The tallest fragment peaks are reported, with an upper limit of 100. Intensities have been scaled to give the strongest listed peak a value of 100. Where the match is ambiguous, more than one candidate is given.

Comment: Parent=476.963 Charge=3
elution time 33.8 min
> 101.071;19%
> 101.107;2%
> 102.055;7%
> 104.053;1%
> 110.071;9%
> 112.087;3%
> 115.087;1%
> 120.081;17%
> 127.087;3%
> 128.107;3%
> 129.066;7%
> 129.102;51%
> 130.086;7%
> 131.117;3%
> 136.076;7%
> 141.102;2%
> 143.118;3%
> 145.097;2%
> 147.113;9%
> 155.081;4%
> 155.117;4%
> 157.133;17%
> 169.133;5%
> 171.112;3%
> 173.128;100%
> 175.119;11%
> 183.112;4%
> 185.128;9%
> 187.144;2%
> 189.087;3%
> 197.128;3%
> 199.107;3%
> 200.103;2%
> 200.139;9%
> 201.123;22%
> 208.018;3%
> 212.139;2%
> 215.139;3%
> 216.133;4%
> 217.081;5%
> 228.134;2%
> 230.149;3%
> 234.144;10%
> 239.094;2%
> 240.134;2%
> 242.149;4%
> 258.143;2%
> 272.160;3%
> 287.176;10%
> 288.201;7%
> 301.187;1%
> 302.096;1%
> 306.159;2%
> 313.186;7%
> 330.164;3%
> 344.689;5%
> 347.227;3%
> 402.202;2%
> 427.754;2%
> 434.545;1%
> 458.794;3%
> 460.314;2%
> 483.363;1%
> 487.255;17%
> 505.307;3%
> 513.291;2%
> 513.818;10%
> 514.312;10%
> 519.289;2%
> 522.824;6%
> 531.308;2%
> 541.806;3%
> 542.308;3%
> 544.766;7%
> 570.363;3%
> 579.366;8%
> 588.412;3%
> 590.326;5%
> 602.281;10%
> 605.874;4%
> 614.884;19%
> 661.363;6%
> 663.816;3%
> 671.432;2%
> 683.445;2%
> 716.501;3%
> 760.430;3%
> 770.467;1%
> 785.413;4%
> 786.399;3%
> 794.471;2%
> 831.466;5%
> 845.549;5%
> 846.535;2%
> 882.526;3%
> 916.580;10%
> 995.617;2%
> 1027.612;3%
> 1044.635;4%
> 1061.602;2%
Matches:
#1 SLALQAEKKLLSK (prob. 0.65)
#2 SLALQAQ(+0.98)KKLLSK (prob. 0.20)
Measured neutral mass: 1427.867 Da
Fragment matches, assuming the first:
ion	m/z
y1	147.113
y2	234.144
y3	347.227
y4	460.314
y5	588.412
y6	716.501
y7	845.549
y8	916.580
y8^2	458.794
y9	1044.635
y9^2	522.824
y10^2	579.366
y11^2	614.884
y12^2	671.432
b2	201.123
b3	272.160
y1-18	129.102
y1-17	130.086
y2-18	216.133
y9-17	1027.612
y9-18^2	513.818
y9-17^2	514.312
y10-18^2	570.363
y11-18^2	605.874
b2-18	183.112
a2	173.128
internal-LA-28	157.133
internal-LA	185.128
internal-QA	200.103
internal-EK-28	230.149
internal-EK-18	240.134
internal-LQ	242.149
internal-EK	258.143
internal-ALQ	313.186
internal-KKLL	483.363
Imm-Q	101.071
Imm-K	101.107
Imm-E	102.055

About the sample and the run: Sample organism: Homo sapiens. The sample: clinical group: rheumatoid arthritis; material: CD14+ monocytes; method: LC-MS/MS Q Exactive. The protein sample was treated with trypsin for digestion. The fragments were produced by HCD.